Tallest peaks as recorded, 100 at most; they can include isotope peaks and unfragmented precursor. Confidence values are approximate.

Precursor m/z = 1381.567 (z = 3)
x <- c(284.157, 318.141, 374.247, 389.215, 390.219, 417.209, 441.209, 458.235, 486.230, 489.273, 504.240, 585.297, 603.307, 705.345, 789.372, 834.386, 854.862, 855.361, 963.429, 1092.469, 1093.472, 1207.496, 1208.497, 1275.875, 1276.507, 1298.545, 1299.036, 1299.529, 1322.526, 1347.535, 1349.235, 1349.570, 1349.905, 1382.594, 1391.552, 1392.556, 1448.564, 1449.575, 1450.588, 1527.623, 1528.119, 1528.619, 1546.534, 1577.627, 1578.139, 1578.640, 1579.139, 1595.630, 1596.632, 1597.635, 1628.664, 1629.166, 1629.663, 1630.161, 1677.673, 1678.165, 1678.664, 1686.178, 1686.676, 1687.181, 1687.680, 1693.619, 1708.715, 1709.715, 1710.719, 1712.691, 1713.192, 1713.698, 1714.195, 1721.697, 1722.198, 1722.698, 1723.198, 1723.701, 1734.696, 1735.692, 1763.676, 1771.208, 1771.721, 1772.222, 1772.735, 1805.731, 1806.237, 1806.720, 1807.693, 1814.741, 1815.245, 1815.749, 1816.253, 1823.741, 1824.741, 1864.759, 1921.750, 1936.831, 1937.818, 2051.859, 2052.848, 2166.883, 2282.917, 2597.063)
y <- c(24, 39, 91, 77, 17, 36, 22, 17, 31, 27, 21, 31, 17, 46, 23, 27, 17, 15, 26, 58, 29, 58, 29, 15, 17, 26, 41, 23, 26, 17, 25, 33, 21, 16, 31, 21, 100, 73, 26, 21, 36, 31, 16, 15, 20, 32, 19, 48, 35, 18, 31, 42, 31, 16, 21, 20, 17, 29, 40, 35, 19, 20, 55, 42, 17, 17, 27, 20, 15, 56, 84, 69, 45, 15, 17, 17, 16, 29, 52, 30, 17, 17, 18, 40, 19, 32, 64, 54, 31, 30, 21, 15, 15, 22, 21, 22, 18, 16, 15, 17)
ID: YGPVSVADTTGSGAADAKDDDDIDLFGS(+79.97)DDEEESEDAKR (99%)
Modifications: phosphorylation on S28; Formula: C166H253N44O78P; Explained intensity: 80%; Bond coverage: 16 of 38; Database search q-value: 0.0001; Organism: Rattus norvegicus
Assigned peaks:
mz,ion
284.157,internal-PVS
318.141,b3
374.247,y3
389.215,a4
390.219,a4 iso1
417.209,b4
486.230,b5-H2O
489.273,y4
504.240,b5
585.297,b6-H2O
603.307,b6
705.345,y6
789.372,b8
834.386,y7
854.862,y15-H3PO4++
855.361,y15-H3PO4++ iso1
963.429,y8
1092.469,y9
1093.472,y9 iso1
1207.496,y10
1208.497,y10 iso1
1298.545,y23-H3PO4++
1299.036,y23-H3PO4++ iso1
1299.529,y23-H3PO4++ iso2
1322.526,y11
1347.535,y23++
1391.552,y12-H3PO4
1392.556,y12-H3PO4 iso1
1448.564,y13-H3PO4
1449.575,y13-H3PO4 iso1
1450.588,y13-H3PO4 iso2
1527.623,y29-H3PO4++
1528.119,y29-H3PO4++ iso1
1528.619,y29-H3PO4++ iso2
1546.534,y13
1595.630,y14-H3PO4
1596.632,y14-H3PO4 iso1
1597.635,y14-H3PO4 iso2
1628.664,y31-H3PO4++
1629.166,y31-H3PO4++ iso1
1629.663,y31-H3PO4++ iso2
1630.161,y31-H3PO4++ iso3
1686.178,y32-H3PO4++
1686.676,y32-H3PO4++ iso1
1687.181,y32-H3PO4++ iso2
1687.680,y32-H3PO4++ iso3
1693.619,y14
1708.715,y15-H3PO4
1709.715,y15-H3PO4 iso1
1710.719,y15-H3PO4 iso2
1721.697,y33-H3PO4++
1722.198,y33-H3PO4++ iso1
1722.698,y33-H3PO4++ iso2
1723.198,y33-H3PO4++ iso3
1771.208,y34-H3PO4++
1771.721,y34-H3PO4++ iso1
1772.222,y34-H3PO4++ iso2
1772.735,y34-H3PO4++ iso3
1814.741,y35-H3PO4++
1815.245,y35-H3PO4++ iso1
1815.749,y35-H3PO4++ iso2
1816.253,y35-H3PO4++ iso3
1823.741,y16-H3PO4
1824.741,y16-H3PO4 iso1
1936.831,y17-H3PO4
1937.818,y17-H3PO4 iso1
2051.859,y18-H3PO4
2052.848,y18-H3PO4 iso1
2166.883,y19-H3PO4

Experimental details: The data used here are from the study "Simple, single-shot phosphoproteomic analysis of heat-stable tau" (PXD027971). The study's record names Macaca mulatta and Rattus norvegicus. Enzyme: trypsin. Mass spectrometer: Q Exactive.